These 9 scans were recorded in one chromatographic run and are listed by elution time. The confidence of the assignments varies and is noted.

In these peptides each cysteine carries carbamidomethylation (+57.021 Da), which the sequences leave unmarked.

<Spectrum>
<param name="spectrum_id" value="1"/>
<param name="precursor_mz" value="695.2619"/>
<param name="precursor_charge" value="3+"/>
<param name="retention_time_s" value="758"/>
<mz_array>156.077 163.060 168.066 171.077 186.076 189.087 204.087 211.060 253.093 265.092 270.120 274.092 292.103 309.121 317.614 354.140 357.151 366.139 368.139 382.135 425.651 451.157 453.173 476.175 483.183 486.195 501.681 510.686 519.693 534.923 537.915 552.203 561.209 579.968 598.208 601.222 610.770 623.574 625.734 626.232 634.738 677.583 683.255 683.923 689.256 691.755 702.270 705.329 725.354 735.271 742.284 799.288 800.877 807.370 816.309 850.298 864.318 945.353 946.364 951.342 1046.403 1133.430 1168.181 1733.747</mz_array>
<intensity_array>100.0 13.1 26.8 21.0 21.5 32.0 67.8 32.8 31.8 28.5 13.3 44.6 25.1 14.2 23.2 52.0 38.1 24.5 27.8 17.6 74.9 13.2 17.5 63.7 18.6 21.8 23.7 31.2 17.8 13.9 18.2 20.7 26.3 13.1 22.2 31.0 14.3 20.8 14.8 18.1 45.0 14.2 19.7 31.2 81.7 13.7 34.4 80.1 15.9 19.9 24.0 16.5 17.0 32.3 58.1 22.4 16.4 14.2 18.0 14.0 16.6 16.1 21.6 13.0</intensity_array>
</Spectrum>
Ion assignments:
156.077 y1 +H
270.120 y2 +N
357.151 y3 +S
486.195 y4 +E
601.222 y5 +D
702.270 y6 +T
816.309 y7 +N
945.353 y8 +E
1046.403 y9 +T
1133.430 y10 +S
354.140 b3 +DTH
483.183 b4 +E
598.208 b5 +D
735.271 b6 +H
368.139 b6++
850.298 b7 +D
425.651 b7++
951.342 b8 +T
476.175 b8++
519.693 b9++ +S
634.738 b11++ +TE
691.755 b12++ +N
742.284 b13++ +T
864.318 b15++ +DE
253.093 y2-NH3
799.288 y7-NH3
510.686 b9-H2O++
561.209 b10-H2O++
625.734 b11-H2O++
189.087 a2
689.256 p-H2O+++
382.135 internal HED
626.232 b11-H2O++ iso1
Call: DTHEDHDTSTENTDESNH - 99%

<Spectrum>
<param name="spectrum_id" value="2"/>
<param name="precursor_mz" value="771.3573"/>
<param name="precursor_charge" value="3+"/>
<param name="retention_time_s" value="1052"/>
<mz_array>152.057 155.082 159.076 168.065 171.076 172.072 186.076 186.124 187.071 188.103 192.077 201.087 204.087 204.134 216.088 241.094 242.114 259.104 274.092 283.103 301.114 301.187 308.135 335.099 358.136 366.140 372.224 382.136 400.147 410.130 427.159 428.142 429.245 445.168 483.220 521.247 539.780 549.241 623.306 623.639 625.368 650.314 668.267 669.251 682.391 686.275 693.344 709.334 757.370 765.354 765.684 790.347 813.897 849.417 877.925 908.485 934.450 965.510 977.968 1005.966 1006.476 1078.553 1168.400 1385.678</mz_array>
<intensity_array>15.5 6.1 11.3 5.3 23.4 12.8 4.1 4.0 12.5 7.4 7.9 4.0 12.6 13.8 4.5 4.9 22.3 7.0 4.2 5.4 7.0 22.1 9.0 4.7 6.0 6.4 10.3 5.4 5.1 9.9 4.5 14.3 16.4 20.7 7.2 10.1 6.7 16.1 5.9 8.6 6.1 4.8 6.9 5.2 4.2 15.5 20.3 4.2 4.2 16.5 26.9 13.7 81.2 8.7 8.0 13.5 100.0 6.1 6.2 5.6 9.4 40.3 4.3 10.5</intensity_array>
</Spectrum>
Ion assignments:
204.134 y2 +GK
372.224 y4 +PA
429.245 y5 +G
625.368 y7 +PV
682.391 y8 +G
908.485 y10 +P[Oxidation]P[Oxidation]
965.510 y11 +G
1078.553 y12 +P[Oxidation]
539.780 y12++
1385.678 y15 +P[Oxidation]GH
693.344 y15++
757.370 y17++ +GA
813.897 y18++ +P[Oxidation]
849.417 y19++ +A
877.925 y20++ +G
934.450 y21++ +P[Oxidation]
977.968 y22++ +S
1006.476 y23++ +G
709.334 y24+++ +N
187.071 b2 +GE
301.114 b3 +N
358.136 b4 +G
445.168 b5 +S
686.275 b8 +P[Oxidation]GA
186.124 y2-H2O
283.103 b3-H2O
427.159 b5-H2O
428.142 b5-NH3
668.267 b8-H2O
669.251 b8-NH3
159.076 a2
765.354 p-H2O+++
765.684 p-NH3+++
155.082 internal GP
171.076 internal P[Oxidation]G
172.072 internal NG
201.087 internal SP[Oxidation]
241.094 internal NGS-H2O
242.114 internal P[Oxidation]GA
259.104 internal NGS
308.135 internal P[Oxidation]GH
483.220 internal P[Oxidation]GAP[Oxidation]GA
549.241 internal P[Oxidation]GAP[Oxidation]GH
Call: GENGSP[Oxidation]GAP[Oxidation]GAP[Oxidation]GHP[Oxidation]GP[Oxidation]P[Oxidation]GPVGPAGK - 75%

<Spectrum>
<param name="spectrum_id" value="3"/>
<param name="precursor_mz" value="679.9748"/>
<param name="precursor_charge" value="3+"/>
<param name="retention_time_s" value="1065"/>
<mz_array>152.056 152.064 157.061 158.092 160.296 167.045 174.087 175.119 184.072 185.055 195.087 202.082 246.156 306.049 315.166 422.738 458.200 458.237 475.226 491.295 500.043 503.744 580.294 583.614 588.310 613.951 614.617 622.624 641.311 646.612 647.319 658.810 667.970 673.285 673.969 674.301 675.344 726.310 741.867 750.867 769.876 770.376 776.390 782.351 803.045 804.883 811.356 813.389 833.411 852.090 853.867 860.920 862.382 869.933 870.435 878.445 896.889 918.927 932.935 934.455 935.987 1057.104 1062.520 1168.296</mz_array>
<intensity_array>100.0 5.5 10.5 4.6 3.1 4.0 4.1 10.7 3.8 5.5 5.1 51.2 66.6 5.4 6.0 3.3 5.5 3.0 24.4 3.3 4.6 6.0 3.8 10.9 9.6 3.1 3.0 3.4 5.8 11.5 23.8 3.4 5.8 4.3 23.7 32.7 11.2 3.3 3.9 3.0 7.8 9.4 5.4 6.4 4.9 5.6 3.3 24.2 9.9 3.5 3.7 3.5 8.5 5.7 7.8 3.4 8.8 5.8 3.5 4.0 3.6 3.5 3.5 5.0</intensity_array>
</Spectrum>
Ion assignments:
175.119 y1 +R
246.156 y2 +A
475.226 y5 +GGD
588.310 y6 +I
675.344 y7 +S
776.390 y8 +T
833.411 y9 +G
934.455 y10 +T
1062.520 y11 +Q
862.382 y17++
918.927 y18++ +L
202.082 b2 +SN
315.166 b3 +L
782.351 b15++
896.889 b18++ +GGD
158.092 y1-NH3
458.200 y5-NH3
769.876 y16-H3PO4++
813.389 y17-H3PO4++
853.867 y17-NH3++
869.933 y18-H3PO4++
184.072 b2-H2O
185.055 b2-NH3
503.744 b10-H3PO4++
673.285 b13-H2O++
174.087 a2
647.319 p-H3PO4+++
673.969 p-H2O+++
674.301 p-NH3+++
195.087 internal GH
770.376 y16-H3PO4++ iso1
870.435 y18-H3PO4++ iso1
Call: SNLSGHRGS[Phospho]QTGTSIGGDAR - 90%; SNLS[Phospho]GHRGSQTGTSIGGDAR - 10%
The fragments leave the site open.

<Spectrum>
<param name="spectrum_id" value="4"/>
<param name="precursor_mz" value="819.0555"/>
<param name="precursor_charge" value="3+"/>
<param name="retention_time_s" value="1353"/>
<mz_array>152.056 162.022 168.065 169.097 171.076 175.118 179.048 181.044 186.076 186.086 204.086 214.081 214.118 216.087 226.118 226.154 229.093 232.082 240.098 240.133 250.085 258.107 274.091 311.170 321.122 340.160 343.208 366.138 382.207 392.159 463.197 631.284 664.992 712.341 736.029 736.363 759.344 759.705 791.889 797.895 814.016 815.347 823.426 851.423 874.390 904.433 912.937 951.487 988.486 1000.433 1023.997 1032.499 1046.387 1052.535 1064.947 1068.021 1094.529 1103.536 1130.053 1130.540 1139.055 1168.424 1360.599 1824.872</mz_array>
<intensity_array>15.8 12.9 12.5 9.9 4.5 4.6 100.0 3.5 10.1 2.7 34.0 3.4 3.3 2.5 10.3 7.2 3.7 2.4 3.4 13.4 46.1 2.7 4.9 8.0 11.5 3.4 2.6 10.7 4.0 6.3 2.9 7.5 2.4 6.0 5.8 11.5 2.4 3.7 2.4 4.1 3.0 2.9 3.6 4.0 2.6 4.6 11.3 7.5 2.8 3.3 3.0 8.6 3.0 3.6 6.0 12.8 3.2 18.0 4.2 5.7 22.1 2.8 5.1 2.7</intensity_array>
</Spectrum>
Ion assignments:
179.048 y1 +C
250.085 y2 +A
321.122 y3 +A
392.159 y4 +A
463.197 y5 +A
631.284 y7 +PA
759.344 y8 +Q
874.390 b9
1824.872 b18
912.937 b18++
1032.499 b21++ +PAA
1068.021 b22++ +A
1103.536 b23++ +A
1139.055 b24++ +A
214.081 b3-H2O
1094.529 b23-H2O++
1130.053 b24-H2O++
1130.540 b24-NH3++
169.097 internal PA
186.086 internal GQ
214.118 internal AAA
226.118 internal PQ
226.154 internal PK
240.133 internal PAA
311.170 internal PAAA
340.160 internal PQN
382.207 internal PAAAA
Call: GSSPQNTTTPKPSVEGQQPAAAAAC - 90%

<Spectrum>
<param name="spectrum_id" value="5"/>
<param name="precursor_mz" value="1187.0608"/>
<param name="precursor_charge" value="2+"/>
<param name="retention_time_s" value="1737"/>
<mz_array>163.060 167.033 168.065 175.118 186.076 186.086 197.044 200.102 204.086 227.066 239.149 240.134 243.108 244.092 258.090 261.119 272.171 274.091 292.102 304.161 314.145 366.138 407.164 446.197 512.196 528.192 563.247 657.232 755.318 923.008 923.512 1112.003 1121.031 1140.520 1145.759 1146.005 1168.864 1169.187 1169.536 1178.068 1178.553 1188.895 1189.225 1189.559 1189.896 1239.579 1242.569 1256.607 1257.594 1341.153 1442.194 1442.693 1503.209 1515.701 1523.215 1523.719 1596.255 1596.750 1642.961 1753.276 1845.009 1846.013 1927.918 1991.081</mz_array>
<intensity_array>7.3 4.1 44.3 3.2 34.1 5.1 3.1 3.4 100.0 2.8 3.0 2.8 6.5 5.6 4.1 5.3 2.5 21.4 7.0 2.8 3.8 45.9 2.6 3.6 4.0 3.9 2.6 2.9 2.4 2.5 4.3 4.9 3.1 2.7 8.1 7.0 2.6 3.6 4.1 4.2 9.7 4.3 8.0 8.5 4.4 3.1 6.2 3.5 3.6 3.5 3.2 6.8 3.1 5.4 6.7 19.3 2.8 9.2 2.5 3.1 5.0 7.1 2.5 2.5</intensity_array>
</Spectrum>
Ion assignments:
261.119 y2 +QN
446.197 y4 +NA
1256.607 b11
1927.918 b17
1121.031 b20++ +NAQ
243.108 y2-H2O
244.092 y2-NH3
314.145 y3-H2O
239.149 b2-H2O
240.134 b2-NH3
755.318 b6-NH3
1140.520 b10-NH3
1239.579 b11-NH3
1178.553 p-NH3++
Call: QKQEEESLGQVTDQVEVNAQN - 60%

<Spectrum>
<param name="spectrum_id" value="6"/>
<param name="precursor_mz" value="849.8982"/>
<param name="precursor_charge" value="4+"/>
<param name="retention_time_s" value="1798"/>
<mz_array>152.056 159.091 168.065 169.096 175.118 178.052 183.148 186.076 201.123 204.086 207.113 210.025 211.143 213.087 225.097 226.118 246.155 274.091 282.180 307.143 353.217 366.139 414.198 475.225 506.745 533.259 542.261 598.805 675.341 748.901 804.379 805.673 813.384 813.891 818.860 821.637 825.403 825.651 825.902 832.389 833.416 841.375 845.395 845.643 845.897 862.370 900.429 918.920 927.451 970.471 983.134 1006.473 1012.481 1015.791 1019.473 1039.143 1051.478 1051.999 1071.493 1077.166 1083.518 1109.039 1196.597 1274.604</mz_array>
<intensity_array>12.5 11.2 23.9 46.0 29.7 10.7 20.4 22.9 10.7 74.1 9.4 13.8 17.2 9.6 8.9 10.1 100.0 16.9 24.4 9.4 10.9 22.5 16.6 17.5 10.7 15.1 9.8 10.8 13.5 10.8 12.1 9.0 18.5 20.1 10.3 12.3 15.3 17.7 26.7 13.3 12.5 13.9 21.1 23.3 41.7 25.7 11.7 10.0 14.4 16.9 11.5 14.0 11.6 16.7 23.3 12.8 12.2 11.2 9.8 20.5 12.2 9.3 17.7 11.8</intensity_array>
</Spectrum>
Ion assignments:
175.118 y1 +R
246.155 y2 +A
475.225 y5 +GGD
675.341 y7 +SI
833.416 y9 +GT
818.860 y16++
862.370 y17++ +S
918.920 y18++ +L
1039.143 y30+++
169.096 b2 +AP
282.180 b3 +L
353.217 b4 +A
1012.481 b10
506.745 b10++
1083.518 b11 +A
542.261 b11++
1196.597 b12 +L
598.805 b12++
813.384 y17-H3PO4++
970.471 y20-H3PO4++
1051.999 y21-H3PO4++
533.259 b11-H2O++
900.429 b18-H2O++
825.403 p-H3PO4++++
845.395 p-H2O++++
845.643 p-NH3++++
183.148 internal PL-CO
201.123 internal LS
211.143 internal PL
225.097 internal HS
813.891 y17-H3PO4++ iso1
825.651 p-H3PO4++++ iso1
825.902 p-H3PO4++++ iso2
845.897 p-NH3++++ iso1
Call: APLASFNHSSALYSNLSGHRGS[Phospho]QTGTSIGGDAR - 45%; APLASFNHSSALYSNLSGHRGSQT[Phospho]GTSIGGDAR - 35%
The fragments leave the site open.

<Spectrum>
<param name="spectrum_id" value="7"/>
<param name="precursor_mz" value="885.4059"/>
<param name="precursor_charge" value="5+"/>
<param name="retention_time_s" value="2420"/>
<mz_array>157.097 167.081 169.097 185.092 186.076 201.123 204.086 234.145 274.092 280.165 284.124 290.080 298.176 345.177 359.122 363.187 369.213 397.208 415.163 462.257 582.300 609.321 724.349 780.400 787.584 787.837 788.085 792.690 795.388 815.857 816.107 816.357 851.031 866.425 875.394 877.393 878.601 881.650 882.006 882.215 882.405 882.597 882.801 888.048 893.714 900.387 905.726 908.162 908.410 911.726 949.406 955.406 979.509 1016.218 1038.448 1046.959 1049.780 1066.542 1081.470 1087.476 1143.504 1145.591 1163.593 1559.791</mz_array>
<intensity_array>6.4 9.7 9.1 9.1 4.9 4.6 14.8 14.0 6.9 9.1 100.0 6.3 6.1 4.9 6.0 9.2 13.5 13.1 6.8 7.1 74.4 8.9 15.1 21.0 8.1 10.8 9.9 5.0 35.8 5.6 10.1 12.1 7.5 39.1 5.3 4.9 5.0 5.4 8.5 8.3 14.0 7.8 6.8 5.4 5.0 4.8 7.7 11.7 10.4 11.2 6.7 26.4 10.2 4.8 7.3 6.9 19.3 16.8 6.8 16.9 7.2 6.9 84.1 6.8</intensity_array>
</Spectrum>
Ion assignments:
234.145 y2 +SK
363.187 y3 +E
462.257 y4 +V
609.321 y5 +F
724.349 y6 +D
795.388 y7 +A
866.425 y8 +A
979.509 y9 +L
1066.542 y10 +S
1163.593 y11 +P
582.300 y11++
1559.791 y15
780.400 y15++
290.080 b2 +EC
911.726 b21+++
955.406 b22+++ +M
1049.780 b25+++ +PAD
1087.476 b26+++ +L
345.177 y3-H2O
1145.591 y11-H2O
882.006 p-NH3^5
157.097 internal PS-CO
167.081 internal PS-H2O
169.097 internal PA
185.092 internal PS
201.123 internal SL
280.165 internal LPS-H2O
284.124 internal PAD
298.176 internal LPS
359.122 internal END
369.213 internal PSLA
397.208 internal PADL
415.163 internal MPAD
882.215 p-NH3^5 iso1
Call: ECCEK[Hex]PLLEKSHCIAEVENDEMPADLPSLAADFVESK - 25%; ECCEKPLLEK[Hex]SHCIAEVENDEMPADLPSLAADFVESK - 10%
The fragments leave the site open.

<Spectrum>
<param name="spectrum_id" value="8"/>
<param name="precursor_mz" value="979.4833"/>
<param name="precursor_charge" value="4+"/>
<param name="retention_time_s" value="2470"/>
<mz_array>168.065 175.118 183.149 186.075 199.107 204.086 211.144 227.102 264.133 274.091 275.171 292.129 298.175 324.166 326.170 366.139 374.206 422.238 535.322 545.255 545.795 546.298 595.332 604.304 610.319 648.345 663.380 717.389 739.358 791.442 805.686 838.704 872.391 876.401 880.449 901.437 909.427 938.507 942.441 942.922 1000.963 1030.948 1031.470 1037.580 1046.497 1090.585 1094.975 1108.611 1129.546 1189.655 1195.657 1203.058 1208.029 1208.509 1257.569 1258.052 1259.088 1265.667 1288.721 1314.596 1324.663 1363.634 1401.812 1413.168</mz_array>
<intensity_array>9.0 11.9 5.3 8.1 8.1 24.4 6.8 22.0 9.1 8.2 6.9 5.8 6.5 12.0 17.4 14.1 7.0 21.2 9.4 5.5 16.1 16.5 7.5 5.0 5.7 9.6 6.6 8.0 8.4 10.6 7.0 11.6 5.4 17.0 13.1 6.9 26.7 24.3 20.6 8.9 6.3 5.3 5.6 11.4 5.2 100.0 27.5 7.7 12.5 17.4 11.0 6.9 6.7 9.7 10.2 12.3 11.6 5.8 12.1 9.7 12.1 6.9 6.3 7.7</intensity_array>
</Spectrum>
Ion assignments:
175.118 y1 +R
604.304 y5
717.389 y6 +L
880.449 y7 +Y
1090.585 y9 +PL
545.795 y9++
1189.655 y10 +V
595.332 y10++
1288.721 y11 +V
1401.812 y12 +I
324.166 b3 +SVH
648.345 b6 +PNL
1030.948 b20++
1094.975 b21++ +Q
1208.029 b23++ +PE
805.686 b23+++
1257.569 b24++ +V
838.704 b24+++
1363.634 b26++ +IV
909.427 b26+++
1413.168 b27++ +V
942.441 b27+++
183.149 internal LP-CO
199.107 internal PE-CO
211.144 internal LP
227.102 internal PE
298.175 internal LPS
326.170 internal PEV
374.206 internal PLY
422.238 internal PNLP
546.298 y9++ iso1
Call: SVHPNLPSDKSQDATSSS[Phospho]AAQPEVIVVPLYLVNTDR - 25%; SVHPNLPSDKSQDATS[Phospho]SSAAQPEVIVVPLYLVNTDR - 15%; SVHPNLPSDKSQDATSS[Phospho]SAAQPEVIVVPLYLVNTDR - 15%; SVHPNLPS[Phospho]DKSQDATSSSAAQPEVIVVPLYLVNTDR - 15%
The fragments leave the site open.

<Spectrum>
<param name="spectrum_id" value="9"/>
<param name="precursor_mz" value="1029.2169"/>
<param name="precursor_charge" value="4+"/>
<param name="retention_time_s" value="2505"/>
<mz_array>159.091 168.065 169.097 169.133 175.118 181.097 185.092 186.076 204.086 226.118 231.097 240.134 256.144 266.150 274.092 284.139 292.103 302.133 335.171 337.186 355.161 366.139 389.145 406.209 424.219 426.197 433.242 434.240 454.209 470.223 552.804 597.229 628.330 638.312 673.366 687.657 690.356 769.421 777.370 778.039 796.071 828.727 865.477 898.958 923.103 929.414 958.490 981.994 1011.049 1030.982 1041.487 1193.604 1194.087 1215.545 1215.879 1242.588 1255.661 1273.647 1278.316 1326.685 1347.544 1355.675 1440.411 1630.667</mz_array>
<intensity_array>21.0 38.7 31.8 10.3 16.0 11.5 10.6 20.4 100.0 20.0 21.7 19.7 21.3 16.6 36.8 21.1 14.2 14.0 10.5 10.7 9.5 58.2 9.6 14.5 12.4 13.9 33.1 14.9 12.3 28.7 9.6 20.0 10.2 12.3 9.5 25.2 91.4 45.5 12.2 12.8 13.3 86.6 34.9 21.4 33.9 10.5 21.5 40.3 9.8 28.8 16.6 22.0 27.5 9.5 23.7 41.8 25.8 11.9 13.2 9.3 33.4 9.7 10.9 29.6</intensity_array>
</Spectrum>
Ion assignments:
175.118 y1 +R
690.356 y6
1355.675 y12
898.958 y16++
1030.982 y18++ +PS[Phospho]
687.657 y18+++
777.370 y21+++ +PTA
1242.588 y23++ +PG
828.727 y23+++
923.103 y25+++ +PW
1215.545 y33+++
231.097 b2 +TE
302.133 b3 +A
470.223 b5 +PA
638.312 b7 +PA
1347.544 b13
1630.667 b15 +PW
981.994 y18-H3PO4++
1193.604 y23-H3PO4++
240.134 internal APA
266.150 internal PAP
337.186 internal APAP
355.161 internal PQE
424.219 internal PAPAS
159.091 imm. W
1215.879 y33+++ iso1
Call: TEAPAPASST[Phospho]PQEPWPGPTAPS[Phospho]PTSRPPWAVDPAFAER - 45%; TEAPAPASS[Phospho]TPQEPWPGPTAPS[Phospho]PTSRPPWAVDPAFAER - 20%; TEAPAPAS[Phospho]STPQEPWPGPTAPS[Phospho]PTSRPPWAVDPAFAER - 20%
The fragments leave the site open.

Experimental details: The digest was prepared with trypsin. How were the ions fragmented? By HCD.